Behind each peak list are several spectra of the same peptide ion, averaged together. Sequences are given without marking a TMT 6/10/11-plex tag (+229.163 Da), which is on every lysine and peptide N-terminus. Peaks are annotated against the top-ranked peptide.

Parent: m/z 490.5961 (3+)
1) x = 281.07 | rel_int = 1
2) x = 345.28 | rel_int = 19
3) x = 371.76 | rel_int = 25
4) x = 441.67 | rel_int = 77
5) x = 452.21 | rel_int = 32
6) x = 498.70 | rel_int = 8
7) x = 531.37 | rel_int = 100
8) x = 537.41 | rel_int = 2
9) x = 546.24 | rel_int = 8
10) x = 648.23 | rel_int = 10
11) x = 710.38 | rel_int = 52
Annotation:
| m/z | ion |
|---|---|
| 531.37 | y(4) |
| 345.28 | y(6)^2 |
| 710.38 | b(4) |
| 441.67 | b(6)^2 |
| 498.70 | b(8)^2 |
| 648.23 | b(10)^2 |
| 371.76 | y(7)-H2O^2 |
| 546.24 | b(9)-H2O^2 |
Leading candidate: AFFDATGGLWR (confidence 0.90)
Chemical formula: C67[13C]4H101N16[15N]O17 | Theoretical neutral mass: 1468.7666 Da | Intensity explained: 90% | Bonds covered: 6 of 10

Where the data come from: Biological source: Zea mays. MS/MS fragmentation: CID. Fragment masses are of low resolution, good to about 0.5 m/z.